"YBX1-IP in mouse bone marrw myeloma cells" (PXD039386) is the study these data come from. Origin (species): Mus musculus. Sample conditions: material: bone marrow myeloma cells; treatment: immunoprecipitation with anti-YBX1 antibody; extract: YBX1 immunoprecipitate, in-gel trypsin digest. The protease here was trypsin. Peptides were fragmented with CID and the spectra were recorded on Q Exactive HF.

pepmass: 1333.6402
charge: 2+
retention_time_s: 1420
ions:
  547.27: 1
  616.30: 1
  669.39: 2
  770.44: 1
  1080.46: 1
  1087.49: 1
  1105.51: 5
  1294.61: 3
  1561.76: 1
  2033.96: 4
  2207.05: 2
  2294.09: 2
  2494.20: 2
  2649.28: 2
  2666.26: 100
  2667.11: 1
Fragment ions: 669.39 is y6, 770.44 is y7, 1294.61 is y12, 1561.76 is y15, 2207.05 is y22, 2294.09 is y23, 2494.20 is y25, 547.27 is b6, 1105.51 is b12, 616.30 is b7-H2O, 1087.49 is b12-H2O, 2666.26 is parent
Top candidate: TASISSSPSEGTPAVGSYGC(cam)TPQSLPK
Probability: 0.90
Modified residues: carbamidomethylation on C20
Elemental formula: C112H180N30O43S
Calculated mass: 2665.2541 Da
Precursor error: +4.4 ppm
Matched intensity: 94%
Cleavages seen: 8 of 26
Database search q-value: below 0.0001
From protein: La-related protein 1 (Larp1, Q6ZQ58)
Organism: Mus musculus
Measured neutral mass: 2665.266 Da